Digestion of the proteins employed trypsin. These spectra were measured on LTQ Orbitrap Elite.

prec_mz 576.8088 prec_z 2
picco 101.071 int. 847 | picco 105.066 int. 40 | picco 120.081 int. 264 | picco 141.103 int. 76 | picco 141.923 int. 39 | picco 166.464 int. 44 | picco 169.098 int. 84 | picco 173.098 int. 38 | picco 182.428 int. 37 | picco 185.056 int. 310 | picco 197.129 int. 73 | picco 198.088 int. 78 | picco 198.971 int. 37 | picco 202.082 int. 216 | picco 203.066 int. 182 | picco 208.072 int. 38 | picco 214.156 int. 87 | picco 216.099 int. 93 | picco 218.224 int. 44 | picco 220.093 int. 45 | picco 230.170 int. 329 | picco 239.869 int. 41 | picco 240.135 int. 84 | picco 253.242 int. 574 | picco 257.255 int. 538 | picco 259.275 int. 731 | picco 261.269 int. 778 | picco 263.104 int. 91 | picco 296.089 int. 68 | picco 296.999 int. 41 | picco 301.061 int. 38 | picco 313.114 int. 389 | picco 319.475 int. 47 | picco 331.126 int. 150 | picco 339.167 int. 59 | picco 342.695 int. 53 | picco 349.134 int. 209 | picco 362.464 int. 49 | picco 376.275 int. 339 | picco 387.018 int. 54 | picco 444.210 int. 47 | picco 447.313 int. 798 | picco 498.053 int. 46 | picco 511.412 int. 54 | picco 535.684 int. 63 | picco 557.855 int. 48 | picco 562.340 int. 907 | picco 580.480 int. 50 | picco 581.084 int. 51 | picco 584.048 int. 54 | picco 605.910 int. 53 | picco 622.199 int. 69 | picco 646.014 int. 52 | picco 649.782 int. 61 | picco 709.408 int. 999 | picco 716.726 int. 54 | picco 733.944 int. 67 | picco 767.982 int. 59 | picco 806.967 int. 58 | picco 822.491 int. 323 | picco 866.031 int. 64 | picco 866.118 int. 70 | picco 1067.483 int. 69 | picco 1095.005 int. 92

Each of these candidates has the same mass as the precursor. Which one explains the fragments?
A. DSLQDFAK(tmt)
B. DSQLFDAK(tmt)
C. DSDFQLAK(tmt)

B. Matched fragment ions of the b and y series: 5 for A, 8 for B and 3 for C.

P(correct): 99%
Peaks accounted for: 101.071 (imm Q), 120.081 (imm F), 185.056 (b2-H2O), 198.088 (SQ-H2O internal), 203.066 (b2), 216.099 (SQ internal), 230.170 (whole tag), 263.104 (FD internal), 313.114 (b3-H2O), 331.126 (b3), 376.275 (y1), 444.210 (b4), 447.313 (y2), 562.340 (y3), 709.408 (y4), 822.491 (y5)